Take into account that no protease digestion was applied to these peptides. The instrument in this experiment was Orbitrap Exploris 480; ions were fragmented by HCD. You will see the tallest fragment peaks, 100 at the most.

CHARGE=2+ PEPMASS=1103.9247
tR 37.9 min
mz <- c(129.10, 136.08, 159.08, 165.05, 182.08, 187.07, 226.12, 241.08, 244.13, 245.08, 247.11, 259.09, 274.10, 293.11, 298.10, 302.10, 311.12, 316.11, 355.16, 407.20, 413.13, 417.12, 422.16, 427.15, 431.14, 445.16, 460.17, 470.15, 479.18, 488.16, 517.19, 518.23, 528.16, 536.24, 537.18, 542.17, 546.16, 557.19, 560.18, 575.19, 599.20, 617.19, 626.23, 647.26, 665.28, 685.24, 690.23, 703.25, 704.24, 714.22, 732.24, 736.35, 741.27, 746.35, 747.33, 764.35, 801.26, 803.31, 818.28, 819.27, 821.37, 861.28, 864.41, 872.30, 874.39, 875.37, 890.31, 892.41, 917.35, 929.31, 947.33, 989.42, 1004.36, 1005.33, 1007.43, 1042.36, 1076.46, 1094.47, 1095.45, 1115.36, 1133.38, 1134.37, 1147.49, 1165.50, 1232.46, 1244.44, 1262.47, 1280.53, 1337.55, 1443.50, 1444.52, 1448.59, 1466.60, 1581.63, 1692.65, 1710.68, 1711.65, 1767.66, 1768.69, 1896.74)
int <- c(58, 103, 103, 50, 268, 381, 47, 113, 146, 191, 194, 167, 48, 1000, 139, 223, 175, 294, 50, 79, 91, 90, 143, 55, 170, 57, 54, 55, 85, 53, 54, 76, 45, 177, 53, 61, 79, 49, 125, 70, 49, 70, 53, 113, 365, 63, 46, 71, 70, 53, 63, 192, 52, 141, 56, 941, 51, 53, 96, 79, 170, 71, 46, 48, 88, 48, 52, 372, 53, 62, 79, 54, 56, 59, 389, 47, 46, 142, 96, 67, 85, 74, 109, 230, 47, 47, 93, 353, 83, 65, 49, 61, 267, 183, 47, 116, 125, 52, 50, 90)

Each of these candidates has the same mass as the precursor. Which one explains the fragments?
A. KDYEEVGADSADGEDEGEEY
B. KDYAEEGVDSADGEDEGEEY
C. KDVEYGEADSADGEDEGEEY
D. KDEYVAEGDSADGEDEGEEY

A
Matched fragment ions of the b and y series: 23 for A, 18 for B, 18 for C and 18 for D.

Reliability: 0.99
Peaks accounted for: y1 = 182.08 | y2 = 311.12 | y5 = 626.23 | y6 = 741.27 | y9 = 1042.36 | y14 = 1443.50 | b2 = 244.13 | b3 = 407.20 | b4 = 536.24 | b5 = 665.28 | b6 = 764.35 | b7 = 821.37 | b8 = 892.41 | b9 = 1007.43 | b10 = 1094.47 | b11 = 1165.50 | b12 = 1280.53 | b13 = 1337.55 | b14 = 1466.60 | b15 = 1581.63 | b16 = 1710.68 | b17 = 1767.66 | b18 = 1896.74 | y2-H2O = 293.11 | y3-H2O = 422.16 | y4-H2O = 479.18 | b2-H2O = 226.12 | b4-H2O = 518.23 | b5-H2O = 647.26 | b6-H2O = 746.35 | b6-NH3 = 747.33 | b8-H2O = 874.39 | b8-NH3 = 875.37 | b9-H2O = 989.42 | b10-H2O = 1076.46 | b11-H2O = 1147.49 | b14-H2O = 1448.59 | b16-H2O = 1692.65 | a6 = 736.35 | a8 = 864.41 | int(SA) = 159.08 | int(AD) = 187.07 | int(EE-H2O) = 241.08 | int(ED) = 245.08 | int(EE) = 259.09 | int(ADS) = 274.10 | int(EGE-H2O) = 298.10 | int(DGE) = 302.10 | int(EGE) = 316.11 | int(DGED) = 417.12 | int(GEDE) = 431.14 | int(EGEE) = 445.16 | int(DYEE) = 537.18 | immonium Y = 136.08